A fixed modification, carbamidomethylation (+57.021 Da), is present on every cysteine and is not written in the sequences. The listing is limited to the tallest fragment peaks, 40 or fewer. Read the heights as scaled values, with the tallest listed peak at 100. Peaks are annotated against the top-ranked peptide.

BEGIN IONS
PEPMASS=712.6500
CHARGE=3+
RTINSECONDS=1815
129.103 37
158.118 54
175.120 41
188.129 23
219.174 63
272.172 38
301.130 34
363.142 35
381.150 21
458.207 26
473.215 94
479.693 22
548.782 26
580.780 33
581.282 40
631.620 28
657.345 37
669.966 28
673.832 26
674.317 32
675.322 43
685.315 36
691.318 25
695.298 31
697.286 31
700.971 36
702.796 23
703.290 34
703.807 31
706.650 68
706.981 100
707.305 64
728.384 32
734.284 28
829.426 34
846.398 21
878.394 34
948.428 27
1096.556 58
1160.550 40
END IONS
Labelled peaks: 175.120 [y(1) +R]; 272.172 [y(2) +P]; 657.345 [y(5) +THF]; 728.384 [y(6) +A]; 829.426 [y(7) +T]; 1160.550 [y(10) +PSM(ox)]; 580.780 [y(10)^2+]; 878.394 [y(16)^2+]; 631.620 [y(17)^3+ +H]; 381.150 [b(3) +ENH]; 1096.556 [y(10)-CH4SO]; 548.782 [y(10)-CH4SO^2+]; 846.398 [y(16)-CH4SO^2+]; 363.142 [b(3)-H2O]; 734.284 [b(7)-H2O]; 479.693 [b(9)-H2O^2+]; 691.318 [p-CH4SO^3+]; 706.650 [p-H2O^3+]; 706.981 [p-NH3^3+]; 581.282 [y(10)^2+ 13C]
Peptide matches:
  ENHGQADHSPSM(ox)TATHFPR: fairly high, 90%
Modified residues: oxidation on M12
Calculated mass: 2134.9239 Da
Share of listed intensity explained: 50%
Measured neutral mass: 2134.928 Da
Order taken from the database: E1-N2, G4-S9, P10-M12, T15-F17

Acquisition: The sample material stems from Homo sapiens. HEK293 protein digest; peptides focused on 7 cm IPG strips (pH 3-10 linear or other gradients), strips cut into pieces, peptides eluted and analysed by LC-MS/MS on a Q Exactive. Enzyme: trypsin. Ion dissociation was performed by HCD.